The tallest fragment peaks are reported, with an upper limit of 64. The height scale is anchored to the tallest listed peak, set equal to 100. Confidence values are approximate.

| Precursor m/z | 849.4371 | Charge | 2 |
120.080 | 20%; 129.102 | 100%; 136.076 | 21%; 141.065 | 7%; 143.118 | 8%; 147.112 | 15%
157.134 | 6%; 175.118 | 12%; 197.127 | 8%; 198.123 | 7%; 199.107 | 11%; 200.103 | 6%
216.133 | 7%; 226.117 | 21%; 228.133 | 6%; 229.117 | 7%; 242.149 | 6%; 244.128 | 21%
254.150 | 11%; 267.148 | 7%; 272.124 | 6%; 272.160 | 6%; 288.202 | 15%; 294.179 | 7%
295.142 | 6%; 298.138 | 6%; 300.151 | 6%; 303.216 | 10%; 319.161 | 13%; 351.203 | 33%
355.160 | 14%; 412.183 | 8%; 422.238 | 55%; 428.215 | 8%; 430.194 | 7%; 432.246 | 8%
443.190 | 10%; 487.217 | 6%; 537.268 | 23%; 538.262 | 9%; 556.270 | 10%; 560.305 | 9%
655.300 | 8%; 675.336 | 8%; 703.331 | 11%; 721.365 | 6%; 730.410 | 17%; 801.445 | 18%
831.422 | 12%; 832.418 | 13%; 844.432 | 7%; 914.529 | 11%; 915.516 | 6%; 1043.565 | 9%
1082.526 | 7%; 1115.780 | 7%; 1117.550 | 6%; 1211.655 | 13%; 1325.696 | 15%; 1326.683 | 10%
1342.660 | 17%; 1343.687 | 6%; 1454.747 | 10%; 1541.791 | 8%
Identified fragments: y1 +K 147.112, y3 +GD 319.161, y4 +I 432.246, y5 +Q 560.305, y7 +GL 730.410, y8 +A 801.445, y9 +I 914.529, y10 +E 1043.565, y12 +PA 1211.655, y14 +GG 1325.696, y15 +E 1454.747, y16 +S 1541.791, b2 +(cam)-VS 244.128, b4 +EG 430.194, b5 +G 487.217, b7 +PA 655.300, b2-H2O 226.117, b3-H2O 355.160, b4-H2O 412.183, a1 129.102, a2 216.133, internal LQ 242.149, internal PAE 298.138
Rank 1: (cam)-VSEGGPAEIAGLQIGDK (0.80)

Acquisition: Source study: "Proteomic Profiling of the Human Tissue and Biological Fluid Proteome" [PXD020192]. Taxonomy: Homo sapiens. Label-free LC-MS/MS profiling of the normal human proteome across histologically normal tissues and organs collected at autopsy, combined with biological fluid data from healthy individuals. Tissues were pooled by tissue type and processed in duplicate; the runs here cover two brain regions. Proteins were cut into peptides with trypsin. Acquisition: HCD on Q Exactive HF.